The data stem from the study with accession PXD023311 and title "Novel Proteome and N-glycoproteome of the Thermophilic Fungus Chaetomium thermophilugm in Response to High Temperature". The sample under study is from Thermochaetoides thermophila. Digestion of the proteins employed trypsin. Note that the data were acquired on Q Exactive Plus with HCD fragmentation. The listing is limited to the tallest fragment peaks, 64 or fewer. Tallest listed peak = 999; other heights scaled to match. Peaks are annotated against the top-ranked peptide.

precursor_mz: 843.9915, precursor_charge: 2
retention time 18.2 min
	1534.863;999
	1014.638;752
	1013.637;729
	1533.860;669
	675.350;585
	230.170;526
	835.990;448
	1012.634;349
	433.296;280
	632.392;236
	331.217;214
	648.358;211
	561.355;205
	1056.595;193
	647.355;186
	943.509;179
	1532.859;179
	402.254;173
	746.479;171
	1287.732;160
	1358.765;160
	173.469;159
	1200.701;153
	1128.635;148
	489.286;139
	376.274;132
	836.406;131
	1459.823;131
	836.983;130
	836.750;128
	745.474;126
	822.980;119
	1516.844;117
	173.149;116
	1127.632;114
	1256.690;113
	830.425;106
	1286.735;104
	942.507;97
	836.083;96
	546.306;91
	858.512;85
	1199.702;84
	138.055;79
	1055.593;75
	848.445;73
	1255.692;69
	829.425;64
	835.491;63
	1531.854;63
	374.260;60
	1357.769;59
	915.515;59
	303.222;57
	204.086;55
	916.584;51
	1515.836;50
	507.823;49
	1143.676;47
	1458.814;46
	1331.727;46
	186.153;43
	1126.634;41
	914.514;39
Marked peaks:
* 376.274 = y1+ +K[TMT6plex]
* 433.296 = y2+ +G
* 561.355 = y3+ +Q
* 632.392 = y4+ +A
* 745.474 = y5+ +L
* 1012.634 = y8+ +PGL
* 331.217 = b1+ +[TMT6plex]-T
* 402.254 = b2+ +A
* 489.286 = b3+ +S
* 546.306 = b4+ +G
* 675.350 = b5+ +E
* 829.425 = b7+ +PG
* 942.507 = b8+ +L
* 1055.593 = b9+ +L
* 1126.634 = b10+ +A
* 303.222 = a1+
* 374.260 = a2+
* 647.355 = a5+
* 914.514 = a8+
* 230.170 = cleaved tag
Possible peptides: {"[TMT6plex]-TASGEPGLLAQGK[TMT6plex]": 0.99}
Mods: a TMT 6/10/11-plex tag on the N-terminus and a TMT 6/10/11-plex tag on K13; Elemental formula: C68[13C]8H129N17[15N]2O23; Calculated mass: 1685.9718 Da; Error: -2.0 ppm; Share of listed intensity explained: 32%; Backbone bonds with an ion: 11 of 12; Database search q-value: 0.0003; Protein: Indoleamine 2,3-dioxygenase-like protein (CTHT_0051700, G0SDG5); Precursor neutral mass: 1685.968 Da; Residues the ladder does not order: P6-G7